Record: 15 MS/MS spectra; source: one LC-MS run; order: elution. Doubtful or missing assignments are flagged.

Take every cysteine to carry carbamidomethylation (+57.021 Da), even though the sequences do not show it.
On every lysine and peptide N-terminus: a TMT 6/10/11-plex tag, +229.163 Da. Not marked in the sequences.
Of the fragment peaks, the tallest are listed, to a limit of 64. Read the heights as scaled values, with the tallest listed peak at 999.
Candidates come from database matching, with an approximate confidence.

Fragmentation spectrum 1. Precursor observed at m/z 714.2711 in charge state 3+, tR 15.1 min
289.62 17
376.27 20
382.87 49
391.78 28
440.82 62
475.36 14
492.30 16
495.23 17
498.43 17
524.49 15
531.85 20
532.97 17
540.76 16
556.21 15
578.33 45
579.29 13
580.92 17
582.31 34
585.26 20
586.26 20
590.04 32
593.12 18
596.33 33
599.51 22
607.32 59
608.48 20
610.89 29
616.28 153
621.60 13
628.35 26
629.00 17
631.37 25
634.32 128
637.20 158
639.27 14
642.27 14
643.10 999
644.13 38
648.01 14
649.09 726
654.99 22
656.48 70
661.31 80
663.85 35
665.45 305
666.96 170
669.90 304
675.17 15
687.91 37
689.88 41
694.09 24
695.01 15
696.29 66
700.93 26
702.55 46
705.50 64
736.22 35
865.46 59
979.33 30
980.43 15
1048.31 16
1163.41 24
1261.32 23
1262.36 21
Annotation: 391.78 y7-H3PO4++; 440.82 y7++; 596.33 y5-H3PO4; 607.32 b3; 608.48 b3 M+1; 610.89 b9-H3PO4++; 631.37 b8++; 736.22 b4; 865.46 b5; 979.33 b6; 980.43 b6 M+1; 1163.41 b8-H3PO4; 1261.32 b8; 1262.36 b8 M+1
Leading candidate: YVDEENS[Phospho]DGETS[Phospho]NHR
ID confidence: 85%
Could also be: YVDEENS[Phospho]DGET[Phospho]SNHR, probability 5%
The doubt is over which residue is modified.

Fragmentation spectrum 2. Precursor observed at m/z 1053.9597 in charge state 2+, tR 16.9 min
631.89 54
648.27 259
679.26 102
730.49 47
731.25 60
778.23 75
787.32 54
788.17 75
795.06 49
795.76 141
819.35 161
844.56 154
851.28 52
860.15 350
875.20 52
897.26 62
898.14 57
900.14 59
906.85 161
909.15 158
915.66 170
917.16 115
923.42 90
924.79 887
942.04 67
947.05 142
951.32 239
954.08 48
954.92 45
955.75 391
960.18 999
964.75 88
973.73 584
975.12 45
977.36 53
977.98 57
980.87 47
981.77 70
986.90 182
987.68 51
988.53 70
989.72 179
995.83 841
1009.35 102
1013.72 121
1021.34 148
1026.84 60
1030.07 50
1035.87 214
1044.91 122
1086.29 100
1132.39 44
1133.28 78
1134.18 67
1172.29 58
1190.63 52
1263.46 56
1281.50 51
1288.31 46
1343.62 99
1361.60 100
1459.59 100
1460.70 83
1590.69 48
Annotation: 648.27 b4; 679.26 y4; 819.35 b6; 923.42 y6; 1044.91 precursor-H2O++; 1086.29 b9-H3PO4 or y7-H2O; 1190.63 y9-H3PO4; 1361.60 y11-H3PO4; 1459.59 y11 or b12-H3PO4
Leading candidate: SESDGNPST[Phospho]EDESSK
ID confidence: 50%
Could also be: SESDGNPS[Phospho]TEDESSK, probability 40%
The doubt is over which residue is modified.

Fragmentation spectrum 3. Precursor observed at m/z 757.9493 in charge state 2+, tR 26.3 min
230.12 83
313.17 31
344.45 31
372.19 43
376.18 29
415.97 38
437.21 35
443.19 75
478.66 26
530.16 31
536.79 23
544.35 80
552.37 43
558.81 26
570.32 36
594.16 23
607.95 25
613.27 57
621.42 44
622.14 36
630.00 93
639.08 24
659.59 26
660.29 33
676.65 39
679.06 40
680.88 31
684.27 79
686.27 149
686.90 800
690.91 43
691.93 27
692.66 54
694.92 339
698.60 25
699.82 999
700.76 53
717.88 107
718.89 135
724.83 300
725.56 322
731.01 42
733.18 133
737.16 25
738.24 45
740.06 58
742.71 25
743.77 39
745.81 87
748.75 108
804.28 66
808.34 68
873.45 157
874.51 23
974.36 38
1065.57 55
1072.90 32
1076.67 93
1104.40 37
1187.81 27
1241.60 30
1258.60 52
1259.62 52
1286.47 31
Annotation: 372.19 b2; 376.18 y1; 443.19 b3; 536.79 y5++; 544.35 b4; 613.27 b5-H3PO4; 684.27 b6-H3PO4; 733.18 y2; 748.75 precursor-H2O++; 804.28 y3; 873.45 y4-H3PO4; 874.51 y4-H3PO4 M+1; 974.36 y5-H3PO4
Leading candidate: AAATS[Phospho]AKK
ID confidence: 90%
Could also be: none

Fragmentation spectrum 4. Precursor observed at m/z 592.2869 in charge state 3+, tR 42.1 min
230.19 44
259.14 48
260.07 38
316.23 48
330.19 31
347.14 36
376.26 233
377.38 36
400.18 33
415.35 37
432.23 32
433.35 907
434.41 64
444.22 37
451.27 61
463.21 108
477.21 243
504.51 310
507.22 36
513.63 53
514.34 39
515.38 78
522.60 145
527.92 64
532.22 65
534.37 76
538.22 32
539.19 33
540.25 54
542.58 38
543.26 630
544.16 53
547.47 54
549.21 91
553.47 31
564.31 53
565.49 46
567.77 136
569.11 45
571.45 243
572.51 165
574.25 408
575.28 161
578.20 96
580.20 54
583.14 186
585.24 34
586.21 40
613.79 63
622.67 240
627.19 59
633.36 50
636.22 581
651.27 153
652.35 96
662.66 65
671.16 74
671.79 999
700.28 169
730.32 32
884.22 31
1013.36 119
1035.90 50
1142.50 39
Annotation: 376.26 y1; 377.38 y1 M+1; 415.35 y2-H2O; 433.35 y2; 434.41 y2 M+1; 444.22 b2; 504.51 y3; 507.22 b7++; 515.38 b3; 522.60 b8-H3PO4++; 578.20 y8-H2O++; 622.67 b10-H3PO4++ or y9-NH3++; 633.36 y4; 636.22 b9++; 651.27 b11-H3PO4++; 671.79 b10++; 700.28 b11++; 1013.36 b7; 1142.50 b8
Leading candidate: TIASDS[Phospho]EEEAGK
ID confidence: 65%
Could also be: TIAS[Phospho]DSEEEAGK, probability 30%
The doubt is over which residue is modified.

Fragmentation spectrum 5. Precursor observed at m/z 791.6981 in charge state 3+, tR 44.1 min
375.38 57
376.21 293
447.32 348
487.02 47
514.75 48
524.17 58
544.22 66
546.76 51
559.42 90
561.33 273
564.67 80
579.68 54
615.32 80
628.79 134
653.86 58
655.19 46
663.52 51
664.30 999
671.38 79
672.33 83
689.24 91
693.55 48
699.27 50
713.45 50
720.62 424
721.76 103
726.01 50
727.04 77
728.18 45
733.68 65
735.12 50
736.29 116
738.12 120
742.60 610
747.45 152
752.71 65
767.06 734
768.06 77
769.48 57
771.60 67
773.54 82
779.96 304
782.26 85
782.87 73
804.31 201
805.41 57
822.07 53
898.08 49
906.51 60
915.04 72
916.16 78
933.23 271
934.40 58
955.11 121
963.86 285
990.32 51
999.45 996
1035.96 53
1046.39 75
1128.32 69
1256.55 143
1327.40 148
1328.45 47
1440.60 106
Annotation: 376.21 y1; 447.32 y2; 544.22 y3-NH3; 559.42 y8++; 561.33 y3; 579.68 b8-H3PO4++; 615.32 b9-H3PO4++; 628.79 b8++; 655.19 b9-H2O++; 664.30 b9++; 689.24 y4; 720.62 b10++; 736.29 b11-H3PO4++; 804.31 y5; 805.41 y5 M+1; 915.04 b14-H3PO4++; 933.23 y6; 934.40 y6 M+1; 955.11 b14-H2O++; 963.86 b14++; 990.32 b15-H2O++; 999.45 b15++ or b6; 1046.39 y7; 1128.32 b7; 1256.55 b8; 1327.40 b9; 1328.45 b9 M+1; 1440.60 b10
Leading candidate: EENS[Phospho]TEEQALEDQNAK
ID confidence: 90%
Could also be: EENST[Phospho]EEQALEDQNAK, probability 10%
The doubt is over which residue is modified.

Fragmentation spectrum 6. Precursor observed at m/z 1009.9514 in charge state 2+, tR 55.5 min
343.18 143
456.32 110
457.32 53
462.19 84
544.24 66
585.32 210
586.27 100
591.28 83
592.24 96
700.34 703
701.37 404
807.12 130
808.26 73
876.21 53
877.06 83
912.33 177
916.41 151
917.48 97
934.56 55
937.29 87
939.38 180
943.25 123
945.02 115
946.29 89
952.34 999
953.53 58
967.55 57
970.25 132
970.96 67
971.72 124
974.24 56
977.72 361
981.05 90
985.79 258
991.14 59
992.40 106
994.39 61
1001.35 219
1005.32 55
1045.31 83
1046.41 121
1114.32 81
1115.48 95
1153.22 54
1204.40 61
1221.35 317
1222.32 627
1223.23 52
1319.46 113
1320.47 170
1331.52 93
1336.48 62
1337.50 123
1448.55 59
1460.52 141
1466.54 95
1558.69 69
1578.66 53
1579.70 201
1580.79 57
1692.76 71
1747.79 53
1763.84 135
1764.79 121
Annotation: 343.18 b1; 456.32 b2; 462.19 y4; 585.32 b3; 586.27 b3 M+1; 591.28 y5; 700.34 b4; 701.37 b4 M+1; 876.21 y8-H3PO4; 916.41 b6; 917.48 b6 M+1; 974.24 y8; 1005.32 y9-H3PO4; 1221.35 y11-H3PO4; 1319.46 y11; 1336.48 y12-H3PO4; 1578.66 y14-H3PO4
Leading candidate: LLEDSEES[Phospho]SEETVSR
ID confidence: 75%
Could also be: LLEDSEESS[Phospho]EETVSR, probability 20%
The doubt is over which residue is modified.

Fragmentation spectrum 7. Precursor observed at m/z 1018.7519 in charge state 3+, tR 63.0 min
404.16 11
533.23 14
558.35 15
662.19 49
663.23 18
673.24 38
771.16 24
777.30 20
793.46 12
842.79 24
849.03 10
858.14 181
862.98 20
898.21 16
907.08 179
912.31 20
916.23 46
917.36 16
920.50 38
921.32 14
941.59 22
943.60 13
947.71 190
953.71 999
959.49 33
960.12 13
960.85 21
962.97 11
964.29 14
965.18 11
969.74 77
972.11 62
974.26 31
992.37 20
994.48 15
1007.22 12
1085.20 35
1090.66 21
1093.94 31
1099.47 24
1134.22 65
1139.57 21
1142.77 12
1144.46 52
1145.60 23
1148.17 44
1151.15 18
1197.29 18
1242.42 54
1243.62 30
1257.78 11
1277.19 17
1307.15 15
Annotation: 662.19 y6; 663.23 y6 M+1; 673.24 b5-H3PO4; 771.16 b5; 777.30 y7; 842.79 y15++; 858.14 y17-H3PO4++; 907.08 y17++; 912.31 b16-H3PO4++; 916.23 b7-H3PO4; 917.36 b7-H3PO4 M+1; 960.85 b16++; 969.74 b17-H3PO4++; 972.11 y19-H3PO4++; 1090.66 b19-H3PO4++; 1139.57 b19++; 1144.46 b9-H3PO4; 1145.60 b9-H3PO4 M+1; 1148.17 b20-H3PO4++; 1242.42 b9
Leading candidate: DS[Phospho]GSDQDLDGAGVRAS[Phospho]DLEDEESAAR
ID confidence: 60%
Could also be: DSGS[Phospho]DQDLDGAGVRAS[Phospho]DLEDEESAAR, probability 35%
The doubt is over which residue is modified.

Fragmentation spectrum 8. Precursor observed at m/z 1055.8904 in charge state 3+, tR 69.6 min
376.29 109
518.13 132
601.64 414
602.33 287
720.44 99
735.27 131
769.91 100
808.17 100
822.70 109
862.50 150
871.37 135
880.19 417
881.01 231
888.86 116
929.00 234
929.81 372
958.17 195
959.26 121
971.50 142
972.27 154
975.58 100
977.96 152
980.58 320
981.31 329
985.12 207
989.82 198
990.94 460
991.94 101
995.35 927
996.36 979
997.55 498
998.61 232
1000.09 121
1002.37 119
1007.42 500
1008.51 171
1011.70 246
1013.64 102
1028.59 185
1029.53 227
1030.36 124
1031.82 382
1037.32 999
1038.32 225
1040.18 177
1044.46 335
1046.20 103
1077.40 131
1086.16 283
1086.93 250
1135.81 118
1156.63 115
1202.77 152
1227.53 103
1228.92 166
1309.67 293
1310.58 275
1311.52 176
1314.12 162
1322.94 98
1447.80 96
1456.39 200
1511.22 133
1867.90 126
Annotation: 376.29 y1; 518.13 b5++; 735.27 b9++; 822.70 b12-H3PO4++; 862.50 b12-H2O++; 871.37 b12++; 880.19 b13-H3PO4++; 929.00 b13++; 980.58 b15-H3PO4++; 995.35 y7; 1029.53 b15++; 1037.32 b16-H3PO4++; 1086.16 b16++; 1202.77 b7-H3PO4; 1309.67 y10; 1310.58 y10 M+1; 1314.12 b21++ or y20++
Leading candidate: VNPHKVS[Phospho]PASSVDSNIPSSQGYK
ID confidence: 85%
Could also be: none

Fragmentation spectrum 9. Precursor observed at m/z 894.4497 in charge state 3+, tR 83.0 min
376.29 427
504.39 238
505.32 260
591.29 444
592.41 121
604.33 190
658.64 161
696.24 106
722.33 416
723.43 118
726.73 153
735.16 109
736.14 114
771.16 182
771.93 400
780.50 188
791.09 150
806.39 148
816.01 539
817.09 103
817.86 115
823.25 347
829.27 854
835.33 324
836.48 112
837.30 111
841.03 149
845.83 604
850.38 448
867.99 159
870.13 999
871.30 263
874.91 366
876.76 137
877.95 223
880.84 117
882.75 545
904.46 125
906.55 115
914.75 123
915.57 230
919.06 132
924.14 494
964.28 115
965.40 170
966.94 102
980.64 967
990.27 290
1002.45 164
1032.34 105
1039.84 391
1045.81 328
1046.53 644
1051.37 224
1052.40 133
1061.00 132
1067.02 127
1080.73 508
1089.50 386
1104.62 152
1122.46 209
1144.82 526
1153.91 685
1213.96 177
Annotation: 376.29 y1; 504.39 y2; 591.29 y3; 592.41 y3 M+1; 722.33 y4; 723.43 y4 M+1; 780.50 b13++; 816.01 b14++; 835.33 y5; 836.48 y5 M+1; 874.91 b16-H3PO4++; 924.14 b16++; 964.28 y6; 965.40 b8; 980.64 b17++; 1002.45 y16++; 1045.81 b18++; 1051.37 y7; 1052.40 y7 M+1; 1089.50 b19++; 1104.62 b20-H3PO4++ or y8-H2O; 1122.46 y8; 1153.91 b20++
Leading candidate: HSPAGSQALQTT[Phospho]AASELMSQK
ID confidence: 50%
Could also be: HSPAGSQALQT[Phospho]TAASELMSQK, probability 45%
The doubt is over which residue is modified.

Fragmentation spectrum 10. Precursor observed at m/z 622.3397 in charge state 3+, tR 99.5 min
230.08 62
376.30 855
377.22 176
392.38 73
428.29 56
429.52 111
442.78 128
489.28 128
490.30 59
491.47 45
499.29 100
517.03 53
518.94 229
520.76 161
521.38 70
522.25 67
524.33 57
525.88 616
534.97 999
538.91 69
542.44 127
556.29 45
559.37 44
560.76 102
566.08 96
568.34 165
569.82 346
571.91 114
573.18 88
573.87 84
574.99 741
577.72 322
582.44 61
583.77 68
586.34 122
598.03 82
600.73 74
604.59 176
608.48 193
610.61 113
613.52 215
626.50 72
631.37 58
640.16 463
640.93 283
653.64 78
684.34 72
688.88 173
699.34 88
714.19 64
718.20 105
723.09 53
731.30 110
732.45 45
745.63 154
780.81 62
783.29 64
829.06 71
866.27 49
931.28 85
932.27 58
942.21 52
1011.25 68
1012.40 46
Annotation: 376.30 y1; 377.22 y1 M+1; 489.28 y2; 518.94 y7++; 534.97 b8-H3PO4++; 568.34 y3-H2O; 574.99 b8-H2O++; 583.77 b8++; 586.34 y3; 640.16 b9++ or b10-H3PO4++; 688.88 b10++; 699.34 y4; 714.19 b4; 731.30 b5-H3PO4; 732.45 b5-H3PO4 M+1; 745.63 b11++; 942.21 b6
Leading candidate: SMS[Phospho]VDLSHIPLK
ID confidence: 55%
Could also be: S[Phospho]MSVDLSHIPLK, probability 45%
The doubt is over which residue is modified.

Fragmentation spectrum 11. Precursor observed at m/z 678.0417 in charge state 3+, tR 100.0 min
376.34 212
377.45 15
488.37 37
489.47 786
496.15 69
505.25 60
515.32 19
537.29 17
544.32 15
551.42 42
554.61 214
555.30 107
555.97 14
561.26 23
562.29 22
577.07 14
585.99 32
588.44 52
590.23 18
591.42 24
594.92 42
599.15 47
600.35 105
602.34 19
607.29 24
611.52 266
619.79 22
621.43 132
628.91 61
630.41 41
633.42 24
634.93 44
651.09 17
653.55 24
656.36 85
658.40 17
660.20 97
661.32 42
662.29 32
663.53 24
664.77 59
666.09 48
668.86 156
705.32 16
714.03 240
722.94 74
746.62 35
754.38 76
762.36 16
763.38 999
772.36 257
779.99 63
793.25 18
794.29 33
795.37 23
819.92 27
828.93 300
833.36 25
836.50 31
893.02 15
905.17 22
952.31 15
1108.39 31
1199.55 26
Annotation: 376.34 y1; 377.45 y1 M+1; 489.47 y2; 561.26 b3-H2O; 588.44 y3; 594.92 b10-H3PO4++; 599.15 y9++; 600.35 b9++; 630.41 b11-H3PO4++; 714.03 b12-H2O++; 722.94 b12++; 746.62 y5; 763.38 b13-H2O++; 772.36 b13++; 779.99 b14-H3PO4++; 828.93 b14++; 836.50 b6; 1199.55 b9
Leading candidate: YSVGSLS[Phospho]PVSASVLK
ID confidence: 95%
Could also be: none

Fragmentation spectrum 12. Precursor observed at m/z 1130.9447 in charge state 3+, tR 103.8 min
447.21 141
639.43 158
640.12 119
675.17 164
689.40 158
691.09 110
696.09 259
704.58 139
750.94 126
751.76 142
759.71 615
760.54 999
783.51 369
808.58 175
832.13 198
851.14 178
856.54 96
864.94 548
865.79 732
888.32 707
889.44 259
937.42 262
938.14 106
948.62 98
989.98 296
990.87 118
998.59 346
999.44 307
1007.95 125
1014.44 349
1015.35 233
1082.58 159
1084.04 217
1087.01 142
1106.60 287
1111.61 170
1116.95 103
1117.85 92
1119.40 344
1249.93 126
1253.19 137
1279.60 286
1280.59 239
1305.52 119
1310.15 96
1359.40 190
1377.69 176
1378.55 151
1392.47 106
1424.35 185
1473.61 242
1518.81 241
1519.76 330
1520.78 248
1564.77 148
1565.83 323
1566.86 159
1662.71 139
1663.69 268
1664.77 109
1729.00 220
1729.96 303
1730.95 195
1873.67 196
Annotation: 447.21 y2; 639.43 b9++; 675.17 y4; 689.40 y10++; 691.09 y11-H3PO4++; 696.09 b10++; 704.58 b17+++; 759.71 b11++; 783.51 y12++; 808.58 b12++; 832.13 y13++; 864.94 b13++; 888.32 y14++ or b6; 937.42 y15++; 998.59 b16-H2O++; 1007.95 b16++; 1014.44 y7; 1015.35 y7 M+1; 1279.60 y10-H3PO4; 1377.69 y10; 1378.55 y10 M+1; 1518.81 b11; 1564.77 y13-H3PO4; 1565.83 y12; 1566.86 y12 M+1; 1662.71 y13; 1729.00 b13
Leading candidate: TGHILHPEYLQPLPSTPVS[Phospho]PIELDAK
ID confidence: 95%
Could also be: none

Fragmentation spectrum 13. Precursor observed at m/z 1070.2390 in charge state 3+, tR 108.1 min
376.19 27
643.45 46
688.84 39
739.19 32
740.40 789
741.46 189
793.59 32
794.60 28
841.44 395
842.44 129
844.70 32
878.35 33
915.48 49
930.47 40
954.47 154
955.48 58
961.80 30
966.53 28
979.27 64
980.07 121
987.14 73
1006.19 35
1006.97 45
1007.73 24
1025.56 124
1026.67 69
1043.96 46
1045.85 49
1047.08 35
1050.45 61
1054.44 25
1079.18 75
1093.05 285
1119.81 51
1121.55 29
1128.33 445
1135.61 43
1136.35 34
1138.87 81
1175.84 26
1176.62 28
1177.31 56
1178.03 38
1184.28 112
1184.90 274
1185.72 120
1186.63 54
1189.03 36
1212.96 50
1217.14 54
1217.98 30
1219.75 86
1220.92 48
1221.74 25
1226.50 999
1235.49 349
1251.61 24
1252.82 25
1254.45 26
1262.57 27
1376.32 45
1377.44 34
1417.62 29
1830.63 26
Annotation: 376.19 y1; 643.45 y4; 740.40 y5; 741.46 y5 M+1; 841.44 y6; 842.44 y6 M+1; 878.35 b6; 915.48 b16++; 930.47 b18-H3PO4++; 954.47 y7; 955.48 y7 M+1; 987.14 b19-H3PO4++; 1025.56 y8; 1026.67 y8 M+1; 1043.96 b20-H3PO4++; 1079.18 b21-H3PO4++; 1121.55 y9-NH3; 1128.33 b21++; 1135.61 b22-H3PO4++; 1138.87 y9; 1184.90 b22++; 1219.75 b11-H3PO4; 1220.92 b11-H3PO4 M+1; 1226.50 b23-H2O++ or b23-NH3++; 1235.49 b23++
Leading candidate: HIELGVTGGGS[Phospho]PENGDGALLAITPPAVK
ID confidence: 50%
Could also be: HIELGVT[Phospho]GGGSPENGDGALLAITPPAVK, probability 40%
The doubt is over which residue is modified.

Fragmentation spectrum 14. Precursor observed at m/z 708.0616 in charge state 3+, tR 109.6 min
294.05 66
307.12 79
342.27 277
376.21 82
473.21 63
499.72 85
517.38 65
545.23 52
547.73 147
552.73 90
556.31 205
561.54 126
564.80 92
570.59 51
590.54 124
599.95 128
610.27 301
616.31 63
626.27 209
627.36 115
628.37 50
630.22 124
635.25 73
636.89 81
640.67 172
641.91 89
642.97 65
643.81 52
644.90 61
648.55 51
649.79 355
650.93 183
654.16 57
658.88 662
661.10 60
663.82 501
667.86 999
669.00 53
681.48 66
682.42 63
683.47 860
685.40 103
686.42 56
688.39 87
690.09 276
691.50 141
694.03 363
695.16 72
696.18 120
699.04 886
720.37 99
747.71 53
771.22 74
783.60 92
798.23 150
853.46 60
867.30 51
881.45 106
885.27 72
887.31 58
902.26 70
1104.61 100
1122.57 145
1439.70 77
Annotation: 342.27 y4++ or b4++; 376.21 y1; 499.72 b7++; 556.31 b8++; 599.95 b9++; 626.27 b10-H2O++; 635.25 b10++; 663.82 b11++; 683.47 y4; 685.40 y11++; 853.46 y6; 867.30 b6-H2O; 885.27 b6; 1439.70 b12
Leading candidate: AS[Phospho]TNAMLISAGLPPLK
ID confidence: 60%
Could also be: AST[Phospho]NAMLISAGLPPLK, probability 25%
The doubt is over which residue is modified.

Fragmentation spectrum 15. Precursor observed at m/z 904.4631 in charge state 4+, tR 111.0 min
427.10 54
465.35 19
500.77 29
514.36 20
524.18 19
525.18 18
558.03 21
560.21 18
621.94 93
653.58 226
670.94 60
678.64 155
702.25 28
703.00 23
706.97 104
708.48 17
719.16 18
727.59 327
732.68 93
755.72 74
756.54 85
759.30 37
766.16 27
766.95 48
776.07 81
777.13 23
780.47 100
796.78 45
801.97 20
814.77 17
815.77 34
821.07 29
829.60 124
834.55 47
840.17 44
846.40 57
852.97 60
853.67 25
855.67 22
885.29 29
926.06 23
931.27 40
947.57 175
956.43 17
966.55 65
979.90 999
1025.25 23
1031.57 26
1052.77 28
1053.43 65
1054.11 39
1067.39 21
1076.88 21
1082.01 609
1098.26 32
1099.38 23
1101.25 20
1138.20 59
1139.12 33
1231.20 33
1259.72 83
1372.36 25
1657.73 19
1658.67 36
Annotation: 621.94 b13-H3PO4++ or b4; 653.58 y19+++; 678.64 b14-H3PO4++ or b6-H3PO4; 706.97 b15-H3PO4++; 727.59 b14++; 732.68 y14++; 776.07 b6; 777.13 b6 M+1; 780.47 y7-NH3 or b16-H3PO4++; 852.97 y16++; 931.27 y18++; 979.90 y19++; 1082.01 y21++; 1138.20 y22++
Leading candidate: AGS[Phospho]PPGPPGAGGQLGFPGVLQGPQDGVIDLTVGHR
ID confidence: 90%
Could also be: none

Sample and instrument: Organism(s): Homo sapiens. Nuclear/cytosolic fractionation; LysC/trypsin digestion, TMT labelling and pooling, Fe-NTA phosphopeptide enrichment, high-pH reversed-phase fractionation (6 fractions); nanoLC on Accucore150 C18, Orbitrap Fusion Lumos, SPS-MS3 TMT. Conditions of this sample: strain: HEK293T; material: cells; extract: phosphopeptide enrichment (Fe-NTA); fraction: 1. Protein cleavage by trypsin. Spectra were acquired by CID fragmentation; the instrument was Orbitrap Fusion Lumos. Fragment m/z values are accurate only to about 0.5.